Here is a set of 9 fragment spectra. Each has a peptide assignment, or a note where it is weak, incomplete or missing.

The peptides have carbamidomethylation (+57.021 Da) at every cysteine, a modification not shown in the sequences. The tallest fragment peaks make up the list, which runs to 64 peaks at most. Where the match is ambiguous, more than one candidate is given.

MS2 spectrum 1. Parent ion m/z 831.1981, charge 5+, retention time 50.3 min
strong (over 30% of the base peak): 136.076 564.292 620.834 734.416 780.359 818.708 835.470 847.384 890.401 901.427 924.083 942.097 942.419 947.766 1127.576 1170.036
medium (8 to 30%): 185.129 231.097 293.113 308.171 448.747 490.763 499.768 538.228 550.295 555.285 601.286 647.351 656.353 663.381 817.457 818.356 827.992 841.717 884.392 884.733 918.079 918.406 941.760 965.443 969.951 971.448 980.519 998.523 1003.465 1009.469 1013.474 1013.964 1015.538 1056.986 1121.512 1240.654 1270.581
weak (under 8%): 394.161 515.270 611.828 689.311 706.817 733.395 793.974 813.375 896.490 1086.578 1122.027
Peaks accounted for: y4 = 515.270, y7 +RPQ = 896.490, y7++ = 448.747, y16++ = 901.427, y16+++ = 601.286, y17++ +H = 969.951, y18++ +S = 1013.474, y19++ +S = 1056.986, y20++ +E = 1121.512, y21++ +P = 1170.036, y21+++ = 780.359, y23++ +SN = 1270.581, y23+++ = 847.384, y24+++ +E = 890.401, y25+++ +T = 924.083, y26+++ +A = 947.766, y27+++ +A = 971.448, b3 +VAH = 308.171, b5 +LE = 550.295, b6 +L = 663.381, b7 +A = 734.416, b8 +T = 835.470, b9 +Y = 998.523, b9++ = 499.768, b10 +E = 1127.576, b10++ = 564.292, b11 +L = 1240.654, b11++ = 620.834, b12++ +A = 656.353, b8-H2O = 817.457, b9-H2O = 980.519, b9-H2O++ = 490.763, b10-H2O++ = 555.285, b11-H2O++ = 611.828, b12-H2O++ = 647.351, b14-H2O++ = 733.395, internal LA = 185.129, internal TE = 231.097, internal YE = 293.113, internal TYE = 394.161, internal PESSH = 538.228, imm Y = 136.076
Plausible peptides:
  VAHLELATYELAATESNPESSHPGYEAAMADRPQPGWR, probability 99%
Formula: C181H271N51O60S | Calculated monoisotopic mass: 4150.9443 Da | Explained intensity: 77%

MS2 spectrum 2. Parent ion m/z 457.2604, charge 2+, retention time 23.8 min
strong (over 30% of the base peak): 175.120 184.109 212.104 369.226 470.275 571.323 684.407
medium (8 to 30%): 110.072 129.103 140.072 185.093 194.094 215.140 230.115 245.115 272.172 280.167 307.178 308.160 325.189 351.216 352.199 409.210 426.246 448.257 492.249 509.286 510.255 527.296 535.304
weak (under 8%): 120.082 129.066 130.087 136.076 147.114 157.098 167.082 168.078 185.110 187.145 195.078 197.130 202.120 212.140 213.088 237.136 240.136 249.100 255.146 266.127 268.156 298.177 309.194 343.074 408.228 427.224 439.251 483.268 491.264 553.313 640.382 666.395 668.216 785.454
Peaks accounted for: y1 +R = 175.120, y2 +P = 272.172, y3 +P = 369.226, y4 +T = 470.275, y5 +T = 571.323, y6 +L = 684.407, y7 +T = 785.454, b2 +QT = 230.115, y2-NH3 = 255.146, y3-H2O = 351.216, y3-NH3 = 352.199, y5-H2O = 553.313, y6-H2O = 666.395, b2-H2O = 212.104, b2-NH3 = 213.088, b3-H2O = 325.189, b4-NH3 = 427.224, a2 = 202.120, precursor-H2O++ = 448.257, internal TL-CO = 187.145, internal TL-H2O = 197.130, internal TL = 215.140
Plausible peptides:
  QTLTTPPR, probability 99%
Formula: C39H68N12O13 | Calculated monoisotopic mass: 912.5029 Da | Explained intensity: 60%

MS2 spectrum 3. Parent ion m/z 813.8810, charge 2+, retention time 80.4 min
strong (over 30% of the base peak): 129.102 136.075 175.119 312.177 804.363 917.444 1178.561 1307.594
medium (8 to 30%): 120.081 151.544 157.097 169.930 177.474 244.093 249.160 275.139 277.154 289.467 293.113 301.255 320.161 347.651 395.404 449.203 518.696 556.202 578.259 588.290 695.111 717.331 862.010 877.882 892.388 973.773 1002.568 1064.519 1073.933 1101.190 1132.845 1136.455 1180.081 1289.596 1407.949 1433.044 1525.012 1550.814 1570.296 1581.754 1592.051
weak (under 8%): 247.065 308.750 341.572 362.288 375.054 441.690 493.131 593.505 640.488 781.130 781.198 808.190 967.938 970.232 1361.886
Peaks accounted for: y1 +R = 175.119, y2 +H = 312.177, y4 +FE = 588.290, y5 +E = 717.331, y6 +S = 804.363, y7 +I = 917.444, y8 +F = 1064.519, y9 +N = 1178.561, y10 +E = 1307.594, b1 +[Carbamyl]-L = 157.097, b2 +Y = 320.161, b3 +E = 449.203, y10-H2O = 1289.596, a1 = 129.102, internal EN = 244.093, internal YE = 293.113, imm F = 120.081, imm Y = 136.075
Plausible peptides:
  [Carbamyl]-LYENFISEFEHR, probability 99%
Formula: C74H103N19O23 | Calculated monoisotopic mass: 1625.7474 Da | Explained intensity: 59%

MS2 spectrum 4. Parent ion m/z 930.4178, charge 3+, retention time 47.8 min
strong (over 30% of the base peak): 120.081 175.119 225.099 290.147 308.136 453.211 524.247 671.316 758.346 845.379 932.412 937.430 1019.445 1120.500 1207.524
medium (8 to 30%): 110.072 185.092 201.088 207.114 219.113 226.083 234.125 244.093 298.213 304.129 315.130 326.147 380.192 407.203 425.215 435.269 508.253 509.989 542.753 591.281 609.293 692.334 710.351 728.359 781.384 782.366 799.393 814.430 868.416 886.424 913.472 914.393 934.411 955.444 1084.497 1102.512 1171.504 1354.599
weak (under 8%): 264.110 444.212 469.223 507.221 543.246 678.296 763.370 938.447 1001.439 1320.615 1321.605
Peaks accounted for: y1 +R = 175.119, y2 +D = 290.147, y3 +Y = 453.211, y4 +A = 524.247, y5 +F = 671.316, y6 +S = 758.346, y7 +S = 845.379, y8 +S = 932.412, y9 +S = 1019.445, y10 +T = 1120.500, y11 +S = 1207.524, y12 +F = 1354.599, b2 +SH = 225.099, b3 +T = 326.147, b4 +V = 425.215, b7 +TTT = 728.359, b8 +A = 799.393, b9 +S = 886.424, b13 = 1320.615, y4-NH3 = 507.221, y9-H2O = 1001.439, b3-H2O = 308.136, b4-H2O = 407.203, b5-H2O = 508.253, b7-H2O = 710.351, b8-H2O = 781.384, b9-H2O = 868.416, b10-H2O = 955.444, b11-H2O = 1102.512, b15-H2O++ = 782.366, internal AE = 201.088, internal FA = 219.113, internal EN-H2O = 226.083, internal EN = 244.093, internal AEN = 315.130, imm H = 110.072, imm F = 120.081
Plausible peptides:
  SHTVTTTASSFAENFSTSSSSFAYDR as its M+1 isotope, probability 90%
Formula: C119H174N32O46 | Calculated monoisotopic mass: 2787.2260 Da | Explained intensity: 82%

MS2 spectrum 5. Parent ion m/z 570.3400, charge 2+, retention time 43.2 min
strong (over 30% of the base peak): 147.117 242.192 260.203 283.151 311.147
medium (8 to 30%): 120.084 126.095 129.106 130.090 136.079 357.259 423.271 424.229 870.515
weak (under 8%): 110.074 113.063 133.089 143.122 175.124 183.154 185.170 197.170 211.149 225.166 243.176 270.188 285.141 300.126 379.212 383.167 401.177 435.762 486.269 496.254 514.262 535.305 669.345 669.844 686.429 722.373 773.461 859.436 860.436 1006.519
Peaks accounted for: no ion series assigned
Plausible peptides:
  LQNNSLLPIK, probability 40%
  [Acetyl]-KVPSDTLPLK, probability 10%
  LPQNGQLQLK as its M+1 isotope, probability 10%
  KVPSDTLPLK[Acetyl], probability 5%
  none of these, probability 35%

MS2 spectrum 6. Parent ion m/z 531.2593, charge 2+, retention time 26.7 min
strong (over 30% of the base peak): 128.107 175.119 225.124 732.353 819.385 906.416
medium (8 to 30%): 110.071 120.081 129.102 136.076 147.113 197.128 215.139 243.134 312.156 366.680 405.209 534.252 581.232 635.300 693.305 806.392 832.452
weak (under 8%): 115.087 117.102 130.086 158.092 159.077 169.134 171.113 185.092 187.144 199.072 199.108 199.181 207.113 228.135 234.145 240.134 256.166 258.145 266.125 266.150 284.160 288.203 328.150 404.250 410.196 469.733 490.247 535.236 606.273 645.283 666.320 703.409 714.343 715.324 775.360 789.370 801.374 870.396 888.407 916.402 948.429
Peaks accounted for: y1 +R = 175.119, y3 +TE = 405.209, y4 +E = 534.252, y5 +T = 635.300, y6 +P = 732.353, y6++ = 366.680, y7 +S = 819.385, y7++ = 410.196, y8 +S = 906.416, b2 +[Acetyl]-IS = 243.134, y1-NH3 = 158.092, y6-H2O = 714.343, y6-NH3 = 715.324, y7-H2O = 801.374, y8-H2O = 888.407, b2-H2O = 225.124, b3-H2O = 312.156, a1 = 128.107, a2 = 215.139, internal PT-CO = 171.113, internal SP = 185.092, internal PT = 199.108, internal PTE = 328.150
Plausible peptides:
  [Acetyl]-ISSPTETER, probability 99%
Formula: C43H72N12O19 | Calculated monoisotopic mass: 1060.5037 Da | Explained intensity: 69%

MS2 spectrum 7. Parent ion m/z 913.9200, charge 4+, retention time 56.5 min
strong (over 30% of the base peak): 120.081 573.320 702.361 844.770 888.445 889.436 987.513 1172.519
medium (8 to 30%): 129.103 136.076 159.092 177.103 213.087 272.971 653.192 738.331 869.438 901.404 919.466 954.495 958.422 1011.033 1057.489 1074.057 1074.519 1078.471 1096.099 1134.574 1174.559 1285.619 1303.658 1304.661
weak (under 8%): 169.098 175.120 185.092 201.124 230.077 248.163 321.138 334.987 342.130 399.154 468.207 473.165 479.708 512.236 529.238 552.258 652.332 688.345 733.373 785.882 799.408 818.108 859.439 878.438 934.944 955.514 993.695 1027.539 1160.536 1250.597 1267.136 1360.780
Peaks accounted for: y1 +R = 175.120, y5 = 573.320, y6 +E = 702.361, y7 +W = 888.445, y8 +V = 987.513, y9 +F = 1134.574, b6 = 552.258, b7 +W = 738.331, b8 +Y = 901.404, b9 +G = 958.422, b9++ = 479.708, b10 +V = 1057.489, b10++ = 529.238, b11 +D = 1172.519, b12 +I = 1285.619, internal PA = 169.098, internal NNED = 473.165, imm F = 120.081, imm Y = 136.076, imm W = 159.092
Plausible peptides:
  HAQGGTWYGVDINNEDIADN[Deamidated]FEAFVWEPAMVR, probability 30%
  HAQGGTWYGVDINN[Deamidated]EDIADNFEAFVWEPAMVR, probability 25%
  HAQGGTWYGVDIN[Deamidated]NEDIADNFEAFVWEPAMVR, probability 20%
  HAQGGTWYGVDINNEDIADNFEAFVWEPAMVR as its M+1 isotope, probability 10%

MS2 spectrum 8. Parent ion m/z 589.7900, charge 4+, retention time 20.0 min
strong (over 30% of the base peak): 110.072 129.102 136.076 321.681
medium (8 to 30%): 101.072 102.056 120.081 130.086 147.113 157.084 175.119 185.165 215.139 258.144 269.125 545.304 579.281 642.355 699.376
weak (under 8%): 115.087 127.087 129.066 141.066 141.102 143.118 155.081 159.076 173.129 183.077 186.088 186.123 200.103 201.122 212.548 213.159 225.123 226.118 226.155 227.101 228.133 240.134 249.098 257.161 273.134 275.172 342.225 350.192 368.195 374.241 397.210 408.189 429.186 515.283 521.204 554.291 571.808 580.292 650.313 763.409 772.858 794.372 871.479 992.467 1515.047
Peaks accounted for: y1 +K = 147.113, y2 +Q = 275.172, y3 +V = 374.241, y5 +GN = 545.304, y6 +P = 642.355, y6++ = 321.681, y7 +G = 699.376, y7++ = 350.192, b2 +VL = 213.159, b4++ +Q[Deamidated]H = 240.134, y1-H2O = 129.102, y1-NH3 = 130.086, y2-H2O = 257.161, y2-NH3 = 258.144, a2 = 185.165, internal PGN = 269.125, internal PGNV = 368.195, internal ELGP = 397.210, internal HYQ = 429.186, imm Q = 101.072, imm E = 102.056, imm H = 110.072, imm Y = 136.076
Plausible peptides:
  VLQ[Deamidated]HYQESDKGEELGPGNVQK, probability 60%
  VLQHYQ[Deamidated]ESDKGEELGPGNVQK, probability 30%
Positional isomers that this scan does not fully resolve.

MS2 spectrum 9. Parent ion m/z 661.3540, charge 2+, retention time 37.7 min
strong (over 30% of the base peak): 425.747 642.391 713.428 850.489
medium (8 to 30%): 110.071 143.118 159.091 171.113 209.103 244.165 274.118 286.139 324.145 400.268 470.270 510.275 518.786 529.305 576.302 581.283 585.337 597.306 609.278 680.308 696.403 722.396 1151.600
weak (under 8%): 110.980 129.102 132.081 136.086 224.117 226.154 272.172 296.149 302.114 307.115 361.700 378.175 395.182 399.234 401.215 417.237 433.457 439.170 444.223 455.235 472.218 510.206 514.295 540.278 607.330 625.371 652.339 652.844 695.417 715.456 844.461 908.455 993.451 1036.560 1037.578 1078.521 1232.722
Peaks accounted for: y2 +PK = 244.165, y3 +R = 400.268, y4 +E = 529.305, y5 +L = 642.391, y6 +A = 713.428, y7 +H = 850.489, y7++ = 425.747, y8 +W = 1036.560, y8++ = 518.786, y9 +D = 1151.600, y9++ = 576.302, b2 +AV = 171.113, b3 +D = 286.139, b4 +W = 472.218, b5 +H = 609.278, b6 +A = 680.308, y1-H2O = 129.102, y2-H2O = 226.154, y5-NH3 = 625.371, y6-H2O = 695.417, y6-NH3 = 696.403, y7-NH3++ = 417.237, y8-NH3++ = 510.275, a2 = 143.118, a4 = 444.223, a5 = 581.283, precursor-H2O++ = 652.339, precursor-NH3++ = 652.844, internal HA = 209.103, internal DW-CO = 274.118, internal WH-CO = 296.149, internal DW = 302.114, internal WH = 324.145, internal WHA = 395.182, internal LER = 399.234, internal DWH = 439.170, internal ALER = 470.270, internal DWHA = 510.206, imm H = 110.071, imm W = 159.091
Plausible peptides:
  AVDWHALERPK, probability 99%
Formula: C60H92N18O16 | Calculated monoisotopic mass: 1320.6939 Da | Explained intensity: 84%

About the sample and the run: The sample was prepared from Homo sapiens. Enzymatic digestion was performed using trypsin. Fragmentation = HCD.